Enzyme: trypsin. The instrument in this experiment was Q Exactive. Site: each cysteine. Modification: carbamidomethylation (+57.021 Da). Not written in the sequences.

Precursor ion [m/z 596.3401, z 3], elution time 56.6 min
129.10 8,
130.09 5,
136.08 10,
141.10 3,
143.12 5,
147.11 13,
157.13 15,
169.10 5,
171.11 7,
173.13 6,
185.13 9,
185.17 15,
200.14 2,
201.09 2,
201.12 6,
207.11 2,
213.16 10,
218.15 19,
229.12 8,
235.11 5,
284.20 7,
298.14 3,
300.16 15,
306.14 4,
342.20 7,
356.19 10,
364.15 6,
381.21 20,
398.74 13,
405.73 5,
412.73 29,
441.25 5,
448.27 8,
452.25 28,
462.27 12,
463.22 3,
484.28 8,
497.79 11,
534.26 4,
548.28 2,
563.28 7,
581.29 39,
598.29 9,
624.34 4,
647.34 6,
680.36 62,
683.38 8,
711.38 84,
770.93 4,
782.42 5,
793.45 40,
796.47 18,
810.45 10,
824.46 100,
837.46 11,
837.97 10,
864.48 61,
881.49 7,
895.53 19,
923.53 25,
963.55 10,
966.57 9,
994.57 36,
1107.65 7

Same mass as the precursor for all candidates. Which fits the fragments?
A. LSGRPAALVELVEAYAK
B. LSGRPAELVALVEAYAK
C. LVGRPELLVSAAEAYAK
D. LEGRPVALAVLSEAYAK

Option: B; peptide: LSGRPAELVALVEAYAK. The b and y ions that match come to 12 for A, 20 for B, 7 for C and 7 for D.

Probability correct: 99%
Interpreted peaks: [(129.10, "y1-H2O"), (130.09, "y1-NH3"), (136.08, "Imm-Y"), (141.10, "int PA-CO"), (143.12, "int VA-CO"), (147.11, "y1"), (157.13, "int AL-CO"), (169.10, "int PA"), (171.11, "int VA"), (173.13, "a2"), (185.13, "int AL"), (185.17, "int LV-CO"), (200.14, "y2-H2O"), (201.09, "int AE"), (201.12, "b2"), (207.11, "int AY-CO"), (213.16, "int LV"), (218.15, "y2"), (229.12, "int VE"), (235.11, "int AY"), (284.20, "int LVA"), (298.14, "int PAE"), (300.16, "int VEA"), (306.14, "int AYA"), (342.20, "int ELV"), (356.19, "b7²⁺"), (364.15, "int EAY"), (381.21, "y3"), (412.73, "b8²⁺"), (452.25, "y4"), (462.27, "b9²⁺"), (463.22, "int VEAY"), (497.79, "b10²⁺"), (563.28, "y5-H2O"), (581.29, "y5"), (680.36, "y6"), (683.38, "a7"), (711.38, "b7"), (793.45, "y7"), (796.47, "a8"), (824.46, "b8"), (837.46, "y16²⁺"), (864.48, "y8"), (923.53, "b9"), (963.55, "y9"), (966.57, "a10"), (994.57, "b10"), (1107.65, "b11")]